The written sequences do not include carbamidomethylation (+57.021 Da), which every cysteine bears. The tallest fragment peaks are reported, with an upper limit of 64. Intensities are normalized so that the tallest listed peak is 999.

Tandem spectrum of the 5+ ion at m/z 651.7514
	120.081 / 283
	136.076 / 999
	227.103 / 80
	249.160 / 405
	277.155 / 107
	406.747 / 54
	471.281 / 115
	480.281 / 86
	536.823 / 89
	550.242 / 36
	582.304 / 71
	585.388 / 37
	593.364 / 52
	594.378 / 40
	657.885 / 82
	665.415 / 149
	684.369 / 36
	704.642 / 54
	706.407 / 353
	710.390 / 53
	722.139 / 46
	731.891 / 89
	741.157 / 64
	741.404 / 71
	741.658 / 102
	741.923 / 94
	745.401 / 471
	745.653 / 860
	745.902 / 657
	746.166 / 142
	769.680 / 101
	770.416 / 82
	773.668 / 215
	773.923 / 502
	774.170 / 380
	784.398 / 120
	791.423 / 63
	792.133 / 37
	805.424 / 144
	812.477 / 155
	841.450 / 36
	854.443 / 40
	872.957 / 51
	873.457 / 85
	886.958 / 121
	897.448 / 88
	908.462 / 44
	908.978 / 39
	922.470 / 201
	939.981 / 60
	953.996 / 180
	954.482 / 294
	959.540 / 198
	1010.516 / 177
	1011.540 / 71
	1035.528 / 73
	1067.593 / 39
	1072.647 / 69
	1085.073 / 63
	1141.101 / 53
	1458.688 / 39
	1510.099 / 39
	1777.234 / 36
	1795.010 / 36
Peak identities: 594.378 y4 | 665.415 y5 +A | 812.477 y6 +F | 406.747 y6++ | 959.540 y7 +F | 480.281 y7++ | 1072.647 y8 +L | 536.823 y8++ | 593.364 y9++ +L | 657.885 y10++ +E | 706.407 y11++ +P | 471.281 y11+++ | 741.923 y12++ +A | 277.155 b2 +YL | 731.891 b11++ | 805.424 b12++ +F | 886.958 b13++ +Y | 922.470 b14++ +A | 1035.528 b16++ +PE | 249.160 a2 | 227.103 int PE | 120.081 imm. F | 136.076 imm. Y
Candidate peptides:
1) YLYEIARRHPYFYAPELLFFAKRYK: 99%
Explained intensity: 42%; Bond coverage: 12 of 24; Source protein: Albumin (ALB, P02768); Protein positions: 162-186; Neutral mass: 3253.721 Da; Order taken from the database: Y1-L2, Y3-Y11, K22-K25

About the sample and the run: The sample analysed here came from Homo sapiens. Proteins were proteolysed with trypsin. Peptide fragmentation: HCD.